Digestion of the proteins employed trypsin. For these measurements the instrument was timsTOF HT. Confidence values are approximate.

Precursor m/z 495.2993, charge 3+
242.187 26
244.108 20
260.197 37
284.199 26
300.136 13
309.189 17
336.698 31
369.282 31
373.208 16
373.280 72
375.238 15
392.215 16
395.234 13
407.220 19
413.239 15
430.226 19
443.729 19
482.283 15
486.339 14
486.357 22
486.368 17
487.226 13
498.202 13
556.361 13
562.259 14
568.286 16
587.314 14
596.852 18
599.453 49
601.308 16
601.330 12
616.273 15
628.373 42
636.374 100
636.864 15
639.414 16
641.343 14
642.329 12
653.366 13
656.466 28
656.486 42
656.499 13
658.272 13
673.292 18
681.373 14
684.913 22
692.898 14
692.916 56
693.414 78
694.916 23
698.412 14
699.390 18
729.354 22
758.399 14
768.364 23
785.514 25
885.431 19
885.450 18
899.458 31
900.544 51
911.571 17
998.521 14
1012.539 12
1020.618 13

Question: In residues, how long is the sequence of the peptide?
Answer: 13 residues.

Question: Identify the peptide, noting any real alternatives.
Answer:
- VIKGWDEGILLLK	secure, 99%

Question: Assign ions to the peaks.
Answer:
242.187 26 y2-H2O
244.108 20 unassigned
260.197 37 y2
284.199 26 internal GIL
300.136 13 unassigned
309.189 17 unassigned
336.698 31 unassigned
369.282 31 unassigned
373.208 16 unassigned
373.280 72 y3
375.238 15 unassigned
392.215 16 unassigned
395.234 13 unassigned
407.220 19 unassigned
413.239 15 internal EGIL
430.226 19 unassigned
443.729 19 unassigned
482.283 15 unassigned
486.339 14 unassigned
486.357 22 unassigned
486.368 17 y4
487.226 13 unassigned
498.202 13 unassigned
556.361 13 unassigned
562.259 14 unassigned
568.286 16 unassigned
587.314 14 unassigned
596.852 18 unassigned
599.453 49 y5
601.308 16 unassigned
601.330 12 unassigned
616.273 15 unassigned
628.373 42 unassigned
636.374 100 y11 2+
636.864 15 unassigned
639.414 16 unassigned
641.343 14 unassigned
642.329 12 unassigned
653.366 13 unassigned
656.466 28 y6
656.486 42 unassigned
656.499 13 unassigned
658.272 13 unassigned
673.292 18 unassigned
681.373 14 b6-H2O
684.913 22 unassigned
692.898 14 unassigned
692.916 56 y12 2+
693.414 78 y12 2+ isotope
694.916 23 unassigned
698.412 14 unassigned
699.390 18 b6
729.354 22 unassigned
758.399 14 unassigned
768.364 23 unassigned
785.514 25 y7
885.431 19 unassigned
885.450 18 b8
899.458 31 unassigned
900.544 51 y8
911.571 17 unassigned
998.521 14 b9
1012.539 12 unassigned
1020.618 13 unassigned